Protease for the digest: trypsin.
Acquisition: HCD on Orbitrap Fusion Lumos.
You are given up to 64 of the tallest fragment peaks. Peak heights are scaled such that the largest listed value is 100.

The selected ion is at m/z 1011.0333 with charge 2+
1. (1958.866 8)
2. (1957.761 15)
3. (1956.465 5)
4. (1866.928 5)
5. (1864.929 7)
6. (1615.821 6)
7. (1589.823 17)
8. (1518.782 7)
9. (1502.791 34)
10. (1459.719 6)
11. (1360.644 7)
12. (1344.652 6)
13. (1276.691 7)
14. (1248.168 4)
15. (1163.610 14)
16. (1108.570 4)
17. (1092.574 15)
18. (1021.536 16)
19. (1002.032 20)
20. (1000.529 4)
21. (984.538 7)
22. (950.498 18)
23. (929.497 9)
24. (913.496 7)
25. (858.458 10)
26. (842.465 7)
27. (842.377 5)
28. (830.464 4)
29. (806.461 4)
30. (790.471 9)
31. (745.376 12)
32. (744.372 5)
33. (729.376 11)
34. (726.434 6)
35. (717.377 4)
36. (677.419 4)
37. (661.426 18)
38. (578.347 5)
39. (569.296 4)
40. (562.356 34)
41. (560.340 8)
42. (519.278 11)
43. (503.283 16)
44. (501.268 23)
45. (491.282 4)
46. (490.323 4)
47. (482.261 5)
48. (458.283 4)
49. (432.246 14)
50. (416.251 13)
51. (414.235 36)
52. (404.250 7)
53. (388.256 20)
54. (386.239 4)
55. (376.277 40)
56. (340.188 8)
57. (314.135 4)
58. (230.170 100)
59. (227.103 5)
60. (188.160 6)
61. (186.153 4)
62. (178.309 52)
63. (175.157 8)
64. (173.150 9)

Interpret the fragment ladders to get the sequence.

The precursor ion (m/z 1011.0333, charge 2+) has a neutral mass of 2020.052 Da.

y ladder from the C-terminus, baseline water + proton = 19.018:
y1 376.277: +357.259 = K(+229.16)
y2 562.356: +186.079 = W
y3 661.426: +99.070 = V
y4 790.471: +129.045 = E
y5 950.498: +160.027 = C(+57.02)
y6 1021.536: +71.038 = A
y7 1092.574: +71.038 = A
y8 1163.610: +71.036 = A
y9 1276.691: +113.081 = L/I
y11 1502.791: +226.100 = a gap that could be E + P
y12 1589.823: +87.032 = S
Mass difference, last y ion to MH+: 431.24 = a gap that could be A + M, or D + S, after taking off the terminal +229.16

b-ion series, N-terminus onward, starting at 1.007 (a proton):
b ion 432.246: +431.239 = a gap that could be A + M, or D + S, or T + T, after taking off the terminal +229.16
b ion 519.278: +87.032 = S
b ion 745.376: +226.098 = a gap that could be E + P
b ion 858.458: +113.082 = L/I
b ion 929.497: +71.039 = A
b ion 1000.529: +71.032 = A
b ion 1360.644: +360.115 = a stretch that the mass alone does not identify
b ion 1459.719: +99.075 = V
Delta mass, final b ion to full peptide (MH+ minus water): 543.33 = a gap that could be K(+229.16) + W

What the steps support is <431.239>S<226.098>LAAAC[+57.0215]EVWK[+229.1629]; they leave the rest open. L is written for L/I.

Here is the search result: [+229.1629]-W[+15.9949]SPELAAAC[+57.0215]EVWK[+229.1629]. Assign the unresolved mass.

[+229.1629]-W[+15.9949] weighs 431.237, for the gap of 431.239.
PE weighs 226.095, for the gap of 226.098.
The whole peptide comes to 2020.049 Da, against 2020.052 measured.

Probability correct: 0.90
Fragment ions: intact tag = 230.170, y(1) = 376.277, y(2) = 562.356, y(11) = 1502.791, b(2)-18 = 501.268, p-18^2 = 1002.032, y(5) = 950.498, y(3) = 661.426, y(12) = 1589.823, y(6) = 1021.536, y(7) = 1092.574, b(1) = 432.246, y(8) = 1163.610, b(4) = 745.376, b(2) = 519.278, b(5) = 858.458, b(6) = 929.497, y(4) = 790.471, internal-PEL = 340.188, b(10) = 1360.644, a(1) = 404.250, y(9) = 1276.691, b(11) = 1459.719, internal-PELAA = 482.261, internal-PE = 227.103, b(7) = 1000.529, a(2) = 491.282, internal-SPE = 314.135, a(5) = 830.464, a(4) = 717.377